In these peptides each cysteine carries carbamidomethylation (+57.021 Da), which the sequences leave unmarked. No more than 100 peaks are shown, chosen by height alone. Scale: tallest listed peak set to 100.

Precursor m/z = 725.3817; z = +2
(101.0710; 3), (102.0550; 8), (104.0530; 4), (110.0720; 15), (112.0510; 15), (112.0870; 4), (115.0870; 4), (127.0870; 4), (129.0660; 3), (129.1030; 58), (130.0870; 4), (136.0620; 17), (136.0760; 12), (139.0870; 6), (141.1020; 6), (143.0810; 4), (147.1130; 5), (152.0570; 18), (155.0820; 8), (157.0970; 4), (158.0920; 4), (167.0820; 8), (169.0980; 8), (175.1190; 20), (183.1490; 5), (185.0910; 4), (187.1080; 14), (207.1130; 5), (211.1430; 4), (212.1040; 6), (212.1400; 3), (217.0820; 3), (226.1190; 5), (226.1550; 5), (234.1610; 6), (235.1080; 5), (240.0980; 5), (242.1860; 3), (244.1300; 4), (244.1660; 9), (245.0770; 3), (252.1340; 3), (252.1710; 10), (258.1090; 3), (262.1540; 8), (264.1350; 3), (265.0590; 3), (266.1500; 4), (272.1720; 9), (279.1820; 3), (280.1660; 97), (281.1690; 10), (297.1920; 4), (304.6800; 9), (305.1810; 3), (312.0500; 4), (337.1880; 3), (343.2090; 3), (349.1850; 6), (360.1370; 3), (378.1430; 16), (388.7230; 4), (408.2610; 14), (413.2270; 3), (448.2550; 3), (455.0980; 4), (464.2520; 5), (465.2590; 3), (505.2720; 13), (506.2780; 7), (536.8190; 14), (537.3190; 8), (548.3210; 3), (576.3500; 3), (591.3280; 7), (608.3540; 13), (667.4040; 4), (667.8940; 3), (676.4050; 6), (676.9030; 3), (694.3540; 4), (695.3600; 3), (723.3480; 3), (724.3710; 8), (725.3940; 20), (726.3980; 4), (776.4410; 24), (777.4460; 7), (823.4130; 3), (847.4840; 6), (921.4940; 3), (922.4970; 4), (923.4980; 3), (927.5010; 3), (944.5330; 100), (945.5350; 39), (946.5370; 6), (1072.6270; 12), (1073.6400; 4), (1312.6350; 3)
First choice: S[+79.9663]PLKPAPAPPAPAR
Reliability: confident
Modifications: phosphorylation on S1; Mass error: -3.6 ppm; Intensity explained: 52%; Backbone bonds with an ion: 8 of 13; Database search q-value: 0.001; Source protein: Clockswitch protein CSW-1 (crf10-1, Q7S159); Protein positions: 223-236; Neutral mass: 1448.749 Da; Cleavage: one end was not made by the enzyme
Interpreted peaks: R-NH3 immonium (112.0870), PA-CO internal (141.1020), y1-NH3 (158.0920), b2-H3PO4 (167.0820), PA internal (169.0980), y1 (175.1190), PL-CO internal (183.1490), PL internal (211.1430), KP internal (226.1550), LK internal (242.1860), b2 (265.0590), PAP internal (266.1500), b3-H3PO4 (280.1660), b3-H3PO4 iso1 (281.1690), KPA internal (297.1920), PAPA internal (337.1880), y3 (343.2090), b3 (378.1430), y8++ (388.7230), b4-H3PO4 (408.2610), y10-NH3++ (464.2520), y11++ (536.8190), y11++ iso1 (537.3190), b6-H3PO4 (576.3500), y6-NH3 (591.3280), y6 (608.3540), y8 (776.4410), y8 iso1 (777.4460), y9 (847.4840), y10-NH3 (927.5010), y10 (944.5330), y10 iso1 (945.5350), y10 iso2 (946.5370), y11 (1072.6270)

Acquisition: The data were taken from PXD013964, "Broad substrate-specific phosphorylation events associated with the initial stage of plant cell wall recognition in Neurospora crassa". Sample source (organism): Neurospora crassa. Digestion was done with trypsin. Acquisition was done on Q Exactive.